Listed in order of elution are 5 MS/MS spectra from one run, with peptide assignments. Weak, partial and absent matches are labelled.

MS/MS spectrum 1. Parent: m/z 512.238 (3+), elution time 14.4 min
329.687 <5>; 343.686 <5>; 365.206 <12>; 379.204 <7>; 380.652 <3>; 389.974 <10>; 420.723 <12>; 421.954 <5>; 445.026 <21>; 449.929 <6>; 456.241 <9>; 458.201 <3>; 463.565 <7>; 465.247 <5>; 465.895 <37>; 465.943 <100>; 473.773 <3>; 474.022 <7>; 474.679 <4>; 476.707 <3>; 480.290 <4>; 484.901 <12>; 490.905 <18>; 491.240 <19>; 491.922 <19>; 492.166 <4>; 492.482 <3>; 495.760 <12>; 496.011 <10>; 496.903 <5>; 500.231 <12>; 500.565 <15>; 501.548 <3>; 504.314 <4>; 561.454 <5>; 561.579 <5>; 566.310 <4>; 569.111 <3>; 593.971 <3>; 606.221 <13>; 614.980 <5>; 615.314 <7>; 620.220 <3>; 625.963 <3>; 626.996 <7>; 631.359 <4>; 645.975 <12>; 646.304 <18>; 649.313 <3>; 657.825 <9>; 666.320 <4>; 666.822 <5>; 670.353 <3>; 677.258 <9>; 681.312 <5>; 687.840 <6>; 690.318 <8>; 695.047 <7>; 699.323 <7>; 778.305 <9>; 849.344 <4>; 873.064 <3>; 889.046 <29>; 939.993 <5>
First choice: HGSKYLATASTM[Oxidation]DH (confidence 90%)
Modified residues: oxidation on M12
Chemical formula: C64H99N19O23S
Source protein: Myelin basic protein (MBP, P02686)
Observed mass: 1533.692 Da
Residues whose order the peaks leave open: G2-L6, S10-D13
Peak annotations: [(606.221, "y5"), (677.258, "y6"), (778.305, "y7"), (849.344, "y8"), (699.323, "y13^2"), (343.686, "b6^2"), (379.204, "b7^2"), (465.247, "b9^2"), (690.318, "b13^2"), (380.652, "y7-18^2"), (420.723, "b8-18^2"), (456.241, "b9-18^2"), (681.312, "b13-18^2"), (490.905, "prec-64^3"), (491.240, "prec-64^3+i")]

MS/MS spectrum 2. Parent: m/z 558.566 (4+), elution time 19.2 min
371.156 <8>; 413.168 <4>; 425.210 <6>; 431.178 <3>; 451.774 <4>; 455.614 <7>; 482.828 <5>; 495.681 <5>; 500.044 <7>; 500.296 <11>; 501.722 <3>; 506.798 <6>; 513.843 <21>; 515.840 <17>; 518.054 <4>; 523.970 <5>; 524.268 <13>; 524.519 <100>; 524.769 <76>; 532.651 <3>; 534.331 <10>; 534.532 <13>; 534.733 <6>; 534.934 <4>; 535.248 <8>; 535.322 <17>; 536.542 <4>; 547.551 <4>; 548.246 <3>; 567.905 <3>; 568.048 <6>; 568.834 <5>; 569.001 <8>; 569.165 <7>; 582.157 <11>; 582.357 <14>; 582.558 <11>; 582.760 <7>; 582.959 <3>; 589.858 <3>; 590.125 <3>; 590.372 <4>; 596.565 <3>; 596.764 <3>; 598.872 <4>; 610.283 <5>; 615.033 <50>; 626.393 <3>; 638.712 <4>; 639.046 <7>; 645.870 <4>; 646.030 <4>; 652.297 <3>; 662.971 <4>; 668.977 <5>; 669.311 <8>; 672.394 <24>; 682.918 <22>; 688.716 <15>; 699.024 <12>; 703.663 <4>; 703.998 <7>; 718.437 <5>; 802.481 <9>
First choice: SETAPAAPAAPAPAEKTPVKKKA (confidence 90%)
Modified residues: none
Chemical formula: C99H167N27O31
Source protein: Histone H1.4 (H1-4, P10412)
Observed mass: 2230.235 Da
Residues whose order the peaks leave open: S1-E2, P5-A7, P8-A9, P11-A12, P13-A23
Peak annotations: [(598.872, "y11^2"), (682.918, "y13^2"), (455.614, "y13^3"), (718.437, "y14^2"), (802.481, "y16^2"), (535.322, "y16^3"), (615.033, "y19^3"), (638.712, "y20^3"), (672.394, "y21^3"), (371.156, "b4-18"), (610.283, "b7-18"), (639.046, "y20^3+i")]

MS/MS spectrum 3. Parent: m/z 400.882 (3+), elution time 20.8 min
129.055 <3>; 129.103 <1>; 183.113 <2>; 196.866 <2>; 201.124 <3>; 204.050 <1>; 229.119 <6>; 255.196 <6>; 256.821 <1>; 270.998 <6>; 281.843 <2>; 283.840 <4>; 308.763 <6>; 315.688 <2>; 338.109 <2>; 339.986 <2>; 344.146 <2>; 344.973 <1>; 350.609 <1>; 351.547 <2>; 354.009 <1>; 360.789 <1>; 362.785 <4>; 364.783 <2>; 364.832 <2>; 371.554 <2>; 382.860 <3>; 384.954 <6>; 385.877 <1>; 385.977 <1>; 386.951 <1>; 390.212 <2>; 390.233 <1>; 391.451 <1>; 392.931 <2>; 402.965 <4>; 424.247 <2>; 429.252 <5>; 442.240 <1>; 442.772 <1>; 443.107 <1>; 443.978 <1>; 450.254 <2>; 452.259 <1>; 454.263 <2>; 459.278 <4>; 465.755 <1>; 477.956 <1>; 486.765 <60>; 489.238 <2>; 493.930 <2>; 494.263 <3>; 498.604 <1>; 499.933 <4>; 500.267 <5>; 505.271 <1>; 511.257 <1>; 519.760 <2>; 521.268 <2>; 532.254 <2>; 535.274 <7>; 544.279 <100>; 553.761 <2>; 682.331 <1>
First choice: no confident match
Observed mass: 1199.624 Da

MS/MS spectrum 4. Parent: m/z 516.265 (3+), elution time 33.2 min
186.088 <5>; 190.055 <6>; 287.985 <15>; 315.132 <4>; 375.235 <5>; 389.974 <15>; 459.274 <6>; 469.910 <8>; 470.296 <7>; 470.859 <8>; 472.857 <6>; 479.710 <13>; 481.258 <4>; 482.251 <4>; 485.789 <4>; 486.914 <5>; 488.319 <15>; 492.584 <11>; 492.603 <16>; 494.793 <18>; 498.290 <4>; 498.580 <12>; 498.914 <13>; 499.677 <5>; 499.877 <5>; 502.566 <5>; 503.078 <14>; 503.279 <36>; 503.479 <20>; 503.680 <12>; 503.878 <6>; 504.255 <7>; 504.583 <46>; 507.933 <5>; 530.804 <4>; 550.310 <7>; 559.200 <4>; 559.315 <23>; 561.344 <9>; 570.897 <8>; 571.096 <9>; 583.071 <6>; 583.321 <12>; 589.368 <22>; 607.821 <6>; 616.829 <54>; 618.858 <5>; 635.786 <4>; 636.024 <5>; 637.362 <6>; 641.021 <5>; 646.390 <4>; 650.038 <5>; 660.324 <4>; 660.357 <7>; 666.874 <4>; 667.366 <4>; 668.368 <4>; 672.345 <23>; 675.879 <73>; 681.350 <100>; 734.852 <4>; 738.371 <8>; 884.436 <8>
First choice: ANEDEAKAETIRSL (confidence 99%)
Modified residues: none
Chemical formula: C63H107N19O26
Source protein: Synapsin-2 (SYN2, Q92777)
Observed mass: 1545.773 Da
Residues whose order the peaks leave open: K7-E9, R12-L14
Peak annotations: [(375.235, "y3"), (488.319, "y4"), (589.368, "y5"), (459.274, "y8^2"), (494.793, "y9^2"), (559.315, "y10^2"), (616.829, "y11^2"), (681.350, "y12^2"), (738.371, "y13^2"), (492.584, "y13^3"), (186.088, "b2"), (315.132, "b3"), (559.200, "b5"), (479.710, "b9^2"), (485.789, "y9-18^2"), (550.310, "y10-18^2"), (607.821, "y11-18^2"), (672.345, "y12-18^2")]

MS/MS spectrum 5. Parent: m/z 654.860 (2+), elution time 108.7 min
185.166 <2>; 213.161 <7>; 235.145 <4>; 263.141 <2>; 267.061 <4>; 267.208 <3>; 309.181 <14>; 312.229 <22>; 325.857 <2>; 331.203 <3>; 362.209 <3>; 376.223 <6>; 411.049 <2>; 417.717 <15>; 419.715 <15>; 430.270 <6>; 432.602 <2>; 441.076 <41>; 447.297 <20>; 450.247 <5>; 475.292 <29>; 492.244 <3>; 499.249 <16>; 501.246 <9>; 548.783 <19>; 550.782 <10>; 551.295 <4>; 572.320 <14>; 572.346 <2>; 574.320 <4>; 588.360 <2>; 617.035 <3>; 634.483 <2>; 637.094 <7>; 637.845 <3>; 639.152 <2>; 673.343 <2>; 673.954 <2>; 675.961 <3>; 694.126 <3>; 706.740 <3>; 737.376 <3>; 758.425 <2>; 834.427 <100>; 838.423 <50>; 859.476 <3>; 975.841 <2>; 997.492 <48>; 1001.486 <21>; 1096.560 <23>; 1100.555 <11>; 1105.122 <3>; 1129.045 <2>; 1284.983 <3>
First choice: unknown
Observed mass: 1307.705 Da

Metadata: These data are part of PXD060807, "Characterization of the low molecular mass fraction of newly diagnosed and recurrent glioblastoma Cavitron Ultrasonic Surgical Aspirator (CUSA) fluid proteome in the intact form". The material is from Homo sapiens. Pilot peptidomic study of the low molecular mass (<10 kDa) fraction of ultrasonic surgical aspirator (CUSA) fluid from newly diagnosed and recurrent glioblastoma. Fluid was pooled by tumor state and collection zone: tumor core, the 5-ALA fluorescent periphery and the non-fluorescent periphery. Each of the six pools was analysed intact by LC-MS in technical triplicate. Experimental condition: material: CUSA fluid from 5-ALA positive periphery; clinical group: recurrent glioblastoma; extract: <10 kDa filtrate, intact peptides (FASP); pooling: pooled across patients. No protease was added before measurement. The spectra were recorded on LTQ Orbitrap Elite.